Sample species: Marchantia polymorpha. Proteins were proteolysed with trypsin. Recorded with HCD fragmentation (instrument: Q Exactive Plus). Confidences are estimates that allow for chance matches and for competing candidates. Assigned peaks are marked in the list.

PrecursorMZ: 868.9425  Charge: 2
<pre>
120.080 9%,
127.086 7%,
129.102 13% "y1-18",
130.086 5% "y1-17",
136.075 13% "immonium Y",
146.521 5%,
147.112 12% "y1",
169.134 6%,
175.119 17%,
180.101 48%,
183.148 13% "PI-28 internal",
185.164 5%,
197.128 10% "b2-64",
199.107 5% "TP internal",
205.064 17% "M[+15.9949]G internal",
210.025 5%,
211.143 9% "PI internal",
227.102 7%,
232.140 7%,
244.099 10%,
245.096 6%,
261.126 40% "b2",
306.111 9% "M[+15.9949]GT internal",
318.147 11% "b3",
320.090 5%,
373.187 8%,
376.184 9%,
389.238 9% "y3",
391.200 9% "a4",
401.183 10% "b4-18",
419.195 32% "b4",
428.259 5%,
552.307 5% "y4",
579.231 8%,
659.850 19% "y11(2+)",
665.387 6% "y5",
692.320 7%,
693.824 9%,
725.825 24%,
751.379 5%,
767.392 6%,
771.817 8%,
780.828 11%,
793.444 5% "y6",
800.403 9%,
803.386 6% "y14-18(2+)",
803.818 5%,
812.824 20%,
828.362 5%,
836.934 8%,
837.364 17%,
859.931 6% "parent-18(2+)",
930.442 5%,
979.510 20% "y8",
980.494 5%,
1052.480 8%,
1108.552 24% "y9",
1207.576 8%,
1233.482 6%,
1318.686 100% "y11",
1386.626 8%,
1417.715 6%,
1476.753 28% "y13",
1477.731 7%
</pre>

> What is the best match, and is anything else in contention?
IM[+15.9949]GTPIEGEQLYLEK
Match probability: 99%
Not ruled out: nothing close